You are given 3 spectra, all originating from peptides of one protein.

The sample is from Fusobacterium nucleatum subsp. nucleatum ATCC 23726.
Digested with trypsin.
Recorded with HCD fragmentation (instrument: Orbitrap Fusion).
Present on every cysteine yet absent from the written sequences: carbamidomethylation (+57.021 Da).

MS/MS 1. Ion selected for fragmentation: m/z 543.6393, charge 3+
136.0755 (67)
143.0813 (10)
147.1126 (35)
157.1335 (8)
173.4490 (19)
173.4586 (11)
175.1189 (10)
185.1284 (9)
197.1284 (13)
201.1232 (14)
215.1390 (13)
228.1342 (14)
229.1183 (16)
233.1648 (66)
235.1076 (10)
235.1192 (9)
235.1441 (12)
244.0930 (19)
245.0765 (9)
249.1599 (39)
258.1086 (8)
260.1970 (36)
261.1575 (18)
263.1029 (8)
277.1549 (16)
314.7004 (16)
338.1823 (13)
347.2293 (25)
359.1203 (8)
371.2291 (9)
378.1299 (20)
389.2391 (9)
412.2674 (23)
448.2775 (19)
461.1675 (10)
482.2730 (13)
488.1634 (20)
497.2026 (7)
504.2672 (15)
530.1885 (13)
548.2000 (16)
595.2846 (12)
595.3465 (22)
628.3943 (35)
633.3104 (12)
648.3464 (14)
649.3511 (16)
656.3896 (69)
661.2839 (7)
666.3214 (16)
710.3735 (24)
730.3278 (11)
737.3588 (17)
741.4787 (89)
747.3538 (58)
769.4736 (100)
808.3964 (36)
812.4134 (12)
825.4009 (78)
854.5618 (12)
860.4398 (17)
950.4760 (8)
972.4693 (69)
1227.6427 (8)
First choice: AAIRPFLINEDELK
ID confidence: 99%
Alternatives: -
Annotation:
143.0813	b2
147.1126	y1
260.1970	y2
359.1203	NED internal
371.2291	y3-H2O
389.2391	y3
412.2674	b4
488.1634	NEDE internal
504.2672	y4
628.3943	a6
633.3104	y5
656.3896	b6
730.3278	y6-NH3
741.4787	a7
747.3538	y6
769.4736	b7
860.4398	y7

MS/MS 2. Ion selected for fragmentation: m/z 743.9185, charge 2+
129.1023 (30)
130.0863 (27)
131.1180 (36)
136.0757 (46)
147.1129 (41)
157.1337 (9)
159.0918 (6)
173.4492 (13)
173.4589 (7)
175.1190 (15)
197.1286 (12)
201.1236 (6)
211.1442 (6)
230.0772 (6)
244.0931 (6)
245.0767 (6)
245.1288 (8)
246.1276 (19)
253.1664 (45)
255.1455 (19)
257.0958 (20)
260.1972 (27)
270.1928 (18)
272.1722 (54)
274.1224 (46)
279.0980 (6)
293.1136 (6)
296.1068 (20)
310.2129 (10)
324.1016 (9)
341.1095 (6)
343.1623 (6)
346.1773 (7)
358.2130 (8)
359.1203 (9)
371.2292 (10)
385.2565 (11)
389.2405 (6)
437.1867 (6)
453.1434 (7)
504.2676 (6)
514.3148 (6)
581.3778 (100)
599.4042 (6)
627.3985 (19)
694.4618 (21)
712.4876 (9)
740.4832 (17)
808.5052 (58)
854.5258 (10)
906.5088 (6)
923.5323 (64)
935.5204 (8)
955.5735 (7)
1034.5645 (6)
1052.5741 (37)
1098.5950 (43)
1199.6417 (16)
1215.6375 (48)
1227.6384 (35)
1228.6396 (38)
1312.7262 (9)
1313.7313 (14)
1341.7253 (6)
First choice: IRPFLINEDELK
ID confidence: 99%
Alternatives: -
Annotation:
129.1023	y1-H2O
130.0863	y1-NH3
147.1129	y1
253.1664	b2-NH3
260.1972	y2
270.1928	b2
341.1095	NED-H2O internal
358.2130	PFL internal
359.1203	NED internal
371.2292	y3-H2O
389.2405	y3
504.2676	y4
514.3148	b4
599.4042	a5
627.3985	b5
712.4876	a6
740.4832	b6
854.5258	b7
1098.5950	b9
1199.6417	y10-H2O
1227.6384	b10
1228.6396	b10 isotope

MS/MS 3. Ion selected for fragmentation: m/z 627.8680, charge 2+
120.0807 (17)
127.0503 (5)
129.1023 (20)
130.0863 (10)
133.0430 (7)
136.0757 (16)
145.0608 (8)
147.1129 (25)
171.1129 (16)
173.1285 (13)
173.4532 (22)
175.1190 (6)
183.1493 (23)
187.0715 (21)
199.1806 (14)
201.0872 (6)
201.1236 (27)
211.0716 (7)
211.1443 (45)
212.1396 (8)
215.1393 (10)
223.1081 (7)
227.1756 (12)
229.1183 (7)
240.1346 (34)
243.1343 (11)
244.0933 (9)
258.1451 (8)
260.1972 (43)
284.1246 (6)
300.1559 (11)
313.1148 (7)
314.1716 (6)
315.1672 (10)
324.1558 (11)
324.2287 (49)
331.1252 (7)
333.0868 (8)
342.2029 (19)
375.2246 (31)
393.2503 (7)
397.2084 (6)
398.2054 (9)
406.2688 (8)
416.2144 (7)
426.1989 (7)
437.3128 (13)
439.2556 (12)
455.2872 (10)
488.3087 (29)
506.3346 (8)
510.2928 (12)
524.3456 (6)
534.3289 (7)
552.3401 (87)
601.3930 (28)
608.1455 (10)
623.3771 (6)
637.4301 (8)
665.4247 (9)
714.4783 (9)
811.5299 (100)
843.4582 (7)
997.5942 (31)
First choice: GSLGEPLLLDIK
ID confidence: 99%
Alternatives: -
Annotation:
127.0503	b2-H2O
129.1023	y1-H2O
130.0863	y1-NH3
145.0608	b2
147.1129	y1
240.1346	b3-H2O
258.1451	b3
260.1972	y2
284.1246	GEP internal
300.1559	LGE internal
315.1672	b4
324.2287	PLL internal
342.2029	LLD internal
375.2246	y3
397.2084	LGEP internal
406.2688	y7^2
426.1989	b5-H2O
437.3128	PLLL internal
455.2872	LLLD internal
488.3087	y4
552.3401	PLLLD internal
601.3930	y5
665.4247	PLLLDI internal
714.4783	y6
811.5299	y7
997.5942	y9

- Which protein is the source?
  Pyruvate:ferredoxin (Flavodoxin) oxidoreductase (nifJ, A0A3P1VZP4).

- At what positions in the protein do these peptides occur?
  GSLGEPLLLDIK (334-345), AAIRPFLINEDELK (713-726), IRPFLINEDELK (715-726).

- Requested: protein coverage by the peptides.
  Residue count: 26 covered of 1191 total (2%).